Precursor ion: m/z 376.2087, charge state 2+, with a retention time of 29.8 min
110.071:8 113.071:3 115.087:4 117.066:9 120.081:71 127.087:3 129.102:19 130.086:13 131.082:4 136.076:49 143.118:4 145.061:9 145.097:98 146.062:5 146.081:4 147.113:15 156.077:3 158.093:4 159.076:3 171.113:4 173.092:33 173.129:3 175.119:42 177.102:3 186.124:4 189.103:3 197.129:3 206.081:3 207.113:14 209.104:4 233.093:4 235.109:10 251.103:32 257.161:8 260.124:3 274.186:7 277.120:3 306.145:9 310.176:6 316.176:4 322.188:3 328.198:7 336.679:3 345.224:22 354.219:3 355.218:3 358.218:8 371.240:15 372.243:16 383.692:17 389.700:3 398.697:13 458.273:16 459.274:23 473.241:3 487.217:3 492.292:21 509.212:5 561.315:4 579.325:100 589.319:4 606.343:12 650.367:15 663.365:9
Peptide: TASFAVR
How sure: high, 95%
Modifications: none; Formula: C33H54N10O10; Monoisotopic mass: 750.4024 Da; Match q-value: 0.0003; Protein match: Sorting and assembly machinery component 50 homolog (SAMM50, Q9Y512); Protein positions: 241-247
Interpreted peaks: 175.12 (y1 +R); 274.19 (y2 +V); 345.22 (y3 +A); 492.29 (y4 +F); 579.33 (y5 +S); 650.37 (y6 +A); 173.09 (b2 +TA); 260.12 (b3 +S); 158.09 (y1-NH3); 257.16 (y2-NH3); 328.20 (y3-NH3); 561.32 (y5-H2O); 145.10 (a2); 131.08 (AS-CO internal); 143.12 (AV-CO internal); 159.08 (AS internal); 171.11 (AV internal); 207.11 (SF-CO internal); 235.11 (SF internal); 306.15 (ASF internal); 120.08 (imm F)

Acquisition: The sample was prepared from Homo sapiens. Sample details: material: laser-microdissected kidney biopsy tissue (FFPE); clinical group: idiopathic nephrotic syndrome. Protein cleavage by trypsin. Measured on Orbitrap Exploris 480 (HCD).